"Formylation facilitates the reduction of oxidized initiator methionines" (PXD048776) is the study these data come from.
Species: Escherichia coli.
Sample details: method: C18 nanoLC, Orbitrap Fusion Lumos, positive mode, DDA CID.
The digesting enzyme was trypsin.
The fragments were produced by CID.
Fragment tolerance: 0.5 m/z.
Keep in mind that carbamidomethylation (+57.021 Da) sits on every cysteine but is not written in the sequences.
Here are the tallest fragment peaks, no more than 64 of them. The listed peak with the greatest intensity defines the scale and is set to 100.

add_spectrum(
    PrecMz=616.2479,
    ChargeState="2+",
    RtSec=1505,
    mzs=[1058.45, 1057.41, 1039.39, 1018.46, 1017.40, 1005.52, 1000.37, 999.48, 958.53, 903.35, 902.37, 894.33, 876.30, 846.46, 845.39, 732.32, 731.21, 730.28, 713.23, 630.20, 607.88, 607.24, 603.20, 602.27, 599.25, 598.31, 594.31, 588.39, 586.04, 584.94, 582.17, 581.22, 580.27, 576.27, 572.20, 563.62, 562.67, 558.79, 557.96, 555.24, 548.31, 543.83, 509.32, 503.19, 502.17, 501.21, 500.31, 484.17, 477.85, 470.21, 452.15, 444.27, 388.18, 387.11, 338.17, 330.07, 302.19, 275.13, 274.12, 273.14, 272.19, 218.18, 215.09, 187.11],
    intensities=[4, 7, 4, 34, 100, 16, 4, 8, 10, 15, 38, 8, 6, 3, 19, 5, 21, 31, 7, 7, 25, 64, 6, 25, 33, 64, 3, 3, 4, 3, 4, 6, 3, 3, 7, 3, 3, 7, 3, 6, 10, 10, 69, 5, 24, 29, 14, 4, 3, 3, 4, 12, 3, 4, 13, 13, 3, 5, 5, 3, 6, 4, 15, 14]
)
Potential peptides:
1) DVDGDQTYM(diox)R (confidence 90%)
Calculated mass: 1230.4823 Da; Precursor error: -0.8 ppm; Bond coverage: 9 of 9; Protein match: Outer membrane porin C (ompC, P06996); Protein positions: 49-58; Species: Escherichia coli; Measured neutral mass: 1230.481 Da; Stretches of unproven order: none
Peak assignments: 1017.40 = y8; 509.32 = y8²⁺; 607.24 = p-H2O²⁺; 902.37 = y7; 1018.46 = y8 13C; 730.28 = y5; 501.21 = y3; 602.27 = y4; 845.39 = y6; 215.09 = b2; 903.35 = y7 13C; 500.31 = y8-H2O²⁺; 187.11 = a2; 330.07 = b3; 338.17 = y2; 999.48 = y8-H2O; 894.33 = b8; 1057.41 = b9; 630.20 = b6; 558.79 = y9²⁺; 603.20 = y4 13C; 876.30 = b8-H2O; 1058.45 = b9 13C; 387.11 = b4; 1039.39 = b9-H2O; 846.46 = y6 13C; 302.19 = a3